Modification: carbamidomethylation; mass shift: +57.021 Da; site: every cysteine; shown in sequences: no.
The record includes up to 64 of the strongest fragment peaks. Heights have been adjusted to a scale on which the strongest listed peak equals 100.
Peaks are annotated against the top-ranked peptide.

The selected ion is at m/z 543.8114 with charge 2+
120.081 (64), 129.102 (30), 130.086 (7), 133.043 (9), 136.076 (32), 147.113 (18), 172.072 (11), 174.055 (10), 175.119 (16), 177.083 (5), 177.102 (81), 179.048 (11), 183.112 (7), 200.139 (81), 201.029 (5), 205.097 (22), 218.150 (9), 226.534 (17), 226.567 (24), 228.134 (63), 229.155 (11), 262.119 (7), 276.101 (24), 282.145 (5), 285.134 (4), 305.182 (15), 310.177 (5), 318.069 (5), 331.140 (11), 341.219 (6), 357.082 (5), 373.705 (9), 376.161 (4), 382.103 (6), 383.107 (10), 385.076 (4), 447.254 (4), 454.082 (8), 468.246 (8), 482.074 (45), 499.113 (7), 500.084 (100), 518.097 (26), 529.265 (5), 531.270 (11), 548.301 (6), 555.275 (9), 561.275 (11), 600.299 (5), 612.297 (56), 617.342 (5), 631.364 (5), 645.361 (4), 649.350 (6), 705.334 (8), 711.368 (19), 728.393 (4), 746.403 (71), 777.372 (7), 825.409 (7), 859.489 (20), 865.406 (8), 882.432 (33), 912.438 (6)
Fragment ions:
y1 +K: 147.113
y2 +A: 218.150
y5 +TGA: 447.254
y6 +T: 548.301
y7 +T: 649.350
y8 +P: 746.403
y8(2+): 373.705
y9 +I: 859.489
b2 +NI: 228.134
b3 +I: 341.219
y1-H2O: 129.102
y1-NH3: 130.086
y8-H2O: 728.393
a2: 200.139
internal PTTTGA: 529.265
Best candidate: NIIPTTTGAAK, 0.99
Theoretical neutral mass: 1085.6081 Da
Protein match: Glyceraldehyde-3-phosphate dehydrogenase (gap, A0ABX5QUE6)
Location: 202-212
Taxon: Fervidobacterium changbaicum
Precursor neutral mass: 1085.608 Da
Cleavage: one end was not made by the enzyme

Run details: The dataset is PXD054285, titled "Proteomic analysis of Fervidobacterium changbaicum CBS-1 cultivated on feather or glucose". Sample origin: Fervidobacterium changbaicum. Recorded for this sample: strain: CBS-1; genome: CP026721. The peptides come from proteins digested with trypsin. The mass spectrometer used for acquisition was Orbitrap Exploris 480.